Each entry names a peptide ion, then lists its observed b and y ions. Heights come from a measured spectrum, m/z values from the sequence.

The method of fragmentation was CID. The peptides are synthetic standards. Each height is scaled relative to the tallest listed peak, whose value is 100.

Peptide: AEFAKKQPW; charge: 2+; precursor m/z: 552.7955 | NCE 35
201.087 9 b2
205.097 10 y1
302.150 57 y2
343.703 1 y5^2+
348.155 9 b3
379.221 3 y6^2+
402.224 1 b7^2+
419.193 8 b4
430.208 2 y3
450.751 11 b8^2+
452.756 100 y7^2+
517.277 9 y8^2+
558.303 2 y4
675.382 11 b6
686.398 13 y5
757.436 17 y6
803.441 40 b7
904.504 15 y7

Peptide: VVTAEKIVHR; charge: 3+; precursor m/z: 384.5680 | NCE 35
175.119 1 y1
199.144 7 b2
312.178 2 y2
411.246 1 y3
426.756 3 y7^2+
477.280 100 y8^2+
489.293 2 b9^2+
526.814 5 y9^2+

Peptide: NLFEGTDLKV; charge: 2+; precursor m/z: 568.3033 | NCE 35
228.134 23 b2
246.181 11 y2
359.265 11 y3
375.203 29 b3
454.740 5 y8^2+
474.292 5 y4
504.245 13 b4
509.764 34 b9^2+
511.282 5 y9^2+
575.340 2 y5
632.361 25 y6
662.314 5 b6
761.404 39 y7
777.341 10 b7
890.425 25 b8
908.472 100 y8
1018.520 9 b9

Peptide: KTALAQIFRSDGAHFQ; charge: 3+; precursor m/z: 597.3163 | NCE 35
294.145 8 y2
431.204 3 y3
532.749 2 y9^2+
559.262 6 y5
589.291 2 y10^2+
616.343 4 b11^2+
644.854 1 b12^2+
653.320 4 y11^2+
680.373 7 b13^2+
688.839 13 y12^2+
726.451 3 b7
745.381 10 y13^2+
748.902 30 b14^2+
761.321 2 y7
780.900 43 y14^2+
822.436 34 b15^2+
831.423 100 y15^2+
1231.679 1 b11

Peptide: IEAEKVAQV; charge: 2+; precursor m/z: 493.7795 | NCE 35
243.134 12 b2
246.145 2 y2
314.171 2 b3
371.211 13 b7^2+
372.716 2 y7^2+
416.250 2 y4
435.240 100 b8^2+
437.237 12 y8^2+
443.214 4 b4
544.345 2 y5
571.309 1 b5
670.377 2 b6
673.388 3 y6
741.414 5 b7
744.425 27 y7
869.473 15 b8
873.468 2 y8

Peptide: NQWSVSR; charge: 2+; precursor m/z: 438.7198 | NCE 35
175.119 6 y1
243.109 33 b2
262.151 23 y2
317.669 2 y5^2+
361.219 11 y3
381.698 14 y6^2+
429.188 100 b3
448.251 23 y4
516.220 5 b4
615.289 9 b5
634.331 84 y5
702.321 3 b6
762.389 3 y6

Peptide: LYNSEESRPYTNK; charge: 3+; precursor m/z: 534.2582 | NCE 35
277.155 8 b2
391.198 1 b3
433.230 4 y7^2+
490.228 2 b8^2+
497.751 2 y8^2+
562.273 3 y9^2+
605.789 8 y10^2+
622.320 2 y5
662.810 100 y11^2+
736.315 4 b6
744.342 18 y12^2+

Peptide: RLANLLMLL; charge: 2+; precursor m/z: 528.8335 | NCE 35
245.186 19 y2
341.230 2 b3
376.226 7 y3
406.744 26 b7^2+
455.272 75 b4
463.286 100 b8^2+
489.311 3 y4
568.357 3 b5
681.441 14 b6
812.481 55 b7
925.565 10 b8

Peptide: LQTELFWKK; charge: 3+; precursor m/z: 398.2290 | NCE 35
147.113 1 y1
231.147 4 y3^2+
242.150 16 b2
304.681 5 y4^2+
361.223 17 y5^2+
425.745 3 y6^2+
461.287 8 y3
472.240 3 b4
476.269 100 y7^2+
523.787 6 b8^2+
540.298 21 y8^2+
585.324 3 b5
608.355 4 y4
721.440 3 y5

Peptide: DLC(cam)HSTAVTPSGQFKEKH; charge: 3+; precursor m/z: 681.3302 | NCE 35
413.214 5 y3
437.233 7 y7^2+
480.749 2 y8^2+
493.224 5 b9^2+
526.208 9 b4
529.275 20 y9^2+
541.309 5 y4
579.799 14 y10^2+
585.266 5 b11^2+
613.240 11 b5
629.333 16 y11^2+
664.852 20 y12^2+
714.288 2 b6
715.375 5 y13^2+
758.891 16 y14^2+
785.325 7 b7
815.388 2 b15^2+
816.436 2 y6
827.421 14 y15^2+
873.458 5 y7
879.909 9 b16^2+
884.393 16 b8
907.436 7 y16^2+
943.957 100 b17^2+
963.978 2 y17^2+
985.441 9 b9
1057.542 11 y9

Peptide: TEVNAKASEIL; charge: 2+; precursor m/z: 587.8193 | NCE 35
231.098 29 b2
245.186 12 y2
330.166 14 b3
330.700 2 y6^2+
374.229 3 y3
401.209 5 b8^2+
444.209 5 b4
461.261 2 y4
465.730 15 b9^2+
472.774 7 y9^2+
515.246 18 b5
522.272 100 b10^2+
532.298 3 y5
643.341 8 b6
660.393 15 y6
714.378 10 b7
731.430 11 y7
801.410 8 b8
845.473 30 y8
930.453 62 b9
944.541 45 y9
1043.537 21 b10

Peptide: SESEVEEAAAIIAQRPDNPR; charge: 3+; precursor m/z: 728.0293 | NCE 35
217.082 5 b2
304.114 2 b3
386.215 4 y3
433.157 3 b4
441.731 2 y7^2+
477.249 5 y8^2+
532.225 5 b5
533.791 6 y9^2+
590.333 5 y10^2+
598.294 2 y5
625.852 6 y11^2+
661.268 14 b6
696.889 13 y13^2+
761.410 18 y14^2+
790.310 2 b7
792.897 2 b15^2+
825.932 63 y15^2+
861.347 2 b8
875.466 38 y16^2+
932.384 3 b9
939.987 16 y17^2+
983.503 100 y18^2+
1003.421 2 b10
1116.505 1 b11
1229.590 1 b12

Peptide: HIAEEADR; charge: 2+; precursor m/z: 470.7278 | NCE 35
175.119 7 y1
251.150 31 b2
322.187 3 b3
361.183 6 y3
402.198 2 y7^2+
451.230 5 b4
490.226 7 y4
580.273 5 b5
619.268 17 y5
651.310 2 b6
690.305 100 y6
766.337 13 b7
803.389 37 y7

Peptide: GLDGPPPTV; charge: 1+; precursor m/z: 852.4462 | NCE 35
316.187 6 y3
413.239 49 y4
440.214 5 b5
510.292 100 y5
537.267 9 b6
567.314 35 y6
634.320 2 b7
682.341 18 y7
735.367 25 b8